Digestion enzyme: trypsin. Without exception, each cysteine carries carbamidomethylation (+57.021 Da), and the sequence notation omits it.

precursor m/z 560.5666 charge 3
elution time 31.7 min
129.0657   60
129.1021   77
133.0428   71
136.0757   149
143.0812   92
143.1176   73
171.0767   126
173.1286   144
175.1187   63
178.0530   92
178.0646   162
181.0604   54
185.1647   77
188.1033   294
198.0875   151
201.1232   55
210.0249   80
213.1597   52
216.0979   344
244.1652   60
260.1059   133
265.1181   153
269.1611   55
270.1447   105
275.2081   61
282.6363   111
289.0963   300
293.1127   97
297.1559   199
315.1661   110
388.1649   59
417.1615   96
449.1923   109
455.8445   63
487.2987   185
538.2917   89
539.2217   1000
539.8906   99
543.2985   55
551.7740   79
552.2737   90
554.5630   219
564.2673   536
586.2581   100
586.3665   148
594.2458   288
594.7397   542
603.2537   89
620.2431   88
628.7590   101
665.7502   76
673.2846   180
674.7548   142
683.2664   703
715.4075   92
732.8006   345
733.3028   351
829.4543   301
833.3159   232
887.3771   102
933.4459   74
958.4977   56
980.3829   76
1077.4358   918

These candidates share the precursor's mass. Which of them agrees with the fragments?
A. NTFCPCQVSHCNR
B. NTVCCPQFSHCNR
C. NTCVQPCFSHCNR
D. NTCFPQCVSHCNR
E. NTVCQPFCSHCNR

Option E.

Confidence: 99%
Fragment ions: 175.1187 -> y1 +R; 449.1923 -> y3 +CN; 673.2846 -> y5 +SH; 833.3159 -> y6 +C; 417.1615 -> y6^2+; 980.3829 -> y7 +F; 1077.4358 -> y8 +P; 539.2217 -> y8^2+; 683.2664 -> y10^2+ +CQ; 455.8445 -> y10^3+; 732.8006 -> y11^2+ +V; 216.0979 -> b2 +NT; 315.1661 -> b3 +V; 603.2537 -> b5 +CQ; 594.2458 -> y9-18^2+; 594.7397 -> y9-17^2+; 674.7548 -> y10-17^2+; 198.0875 -> b2-18; 297.1559 -> b3-18; 188.1033 -> a2; 554.5630 -> prec-18^3+; 173.1286 -> int. TV-28; 201.1232 -> int. TV; 260.1059 -> int. VC; 289.0963 -> int. CQ; 388.1649 -> int. VCQ; 133.0428 -> immonium C(cam); 733.3028 -> y11^2+ 13C